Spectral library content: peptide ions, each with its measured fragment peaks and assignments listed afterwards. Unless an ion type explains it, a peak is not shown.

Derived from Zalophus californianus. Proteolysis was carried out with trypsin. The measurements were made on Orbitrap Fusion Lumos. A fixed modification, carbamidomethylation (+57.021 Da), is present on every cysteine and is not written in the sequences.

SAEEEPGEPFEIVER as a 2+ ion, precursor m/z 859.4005
155.08	4	internal-PG
159.08	15	b2
175.12	13	y1
187.07	3	internal-GE
201.09	4	internal-AE
241.08	12	internal-EE-18
259.09	15	internal-EE
270.11	4	b3-18
284.13	10	internal-EPG
288.12	12	b3
370.13	3	internal-EEE-18
374.17	5	internal-EPF
388.14	5	internal-EEE
389.17	3	a4
399.15	4	b4-18
403.23	6	y3
417.16	8	b4
487.26	3	internal-PFEI
516.32	7	y4
586.80	4	y10^2+
645.36	4	y5
889.48	56	y7
1018.52	4	y8
1075.54	12	y9
1155.57	4	y10-17
1172.60	100	y10
1301.64	7	y11
1430.69	4	y12
ID confidence: near certain